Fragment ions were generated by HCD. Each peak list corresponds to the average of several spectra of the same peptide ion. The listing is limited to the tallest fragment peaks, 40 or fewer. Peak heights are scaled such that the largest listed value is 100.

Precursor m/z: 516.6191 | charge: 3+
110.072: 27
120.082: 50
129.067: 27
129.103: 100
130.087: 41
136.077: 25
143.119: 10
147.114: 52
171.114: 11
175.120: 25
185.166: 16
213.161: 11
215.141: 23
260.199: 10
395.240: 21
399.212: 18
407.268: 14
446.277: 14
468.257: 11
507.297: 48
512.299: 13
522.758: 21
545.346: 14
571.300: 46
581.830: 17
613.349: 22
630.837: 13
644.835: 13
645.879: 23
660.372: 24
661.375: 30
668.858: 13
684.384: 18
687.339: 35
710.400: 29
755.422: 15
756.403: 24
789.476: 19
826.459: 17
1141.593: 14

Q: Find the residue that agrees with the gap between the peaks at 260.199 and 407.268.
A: A difference of 147.069 is observed; it matches phenylalanine (F), residue mass 147.068.

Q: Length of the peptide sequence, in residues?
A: 13 residues long.

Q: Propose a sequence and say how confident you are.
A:
#1 GAEKLREELDFLK, very high

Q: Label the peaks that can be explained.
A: 129.10: y1-H2O | 147.11: y1 | 120.08: F immonium | 571.30: b10++ | 130.09: y1-NH3 | 710.40: y11++ | 129.07: b2 | 645.88: y10++ | 581.83: y9++ | 1141.59: b10 | 407.27: y3 | 644.84: b11++ | 260.20: y2

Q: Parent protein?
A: Transcription elongation factor GreA (greA, P0A6W5), residues 10 to 22.

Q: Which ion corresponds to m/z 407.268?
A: m/z 407.268 is due to y3, that is, the last 3 residues (FLK), charge 1+.

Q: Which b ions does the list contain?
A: b2, b10 and b11.

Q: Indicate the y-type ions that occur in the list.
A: y1, y2, y3, y9, y10 and y11.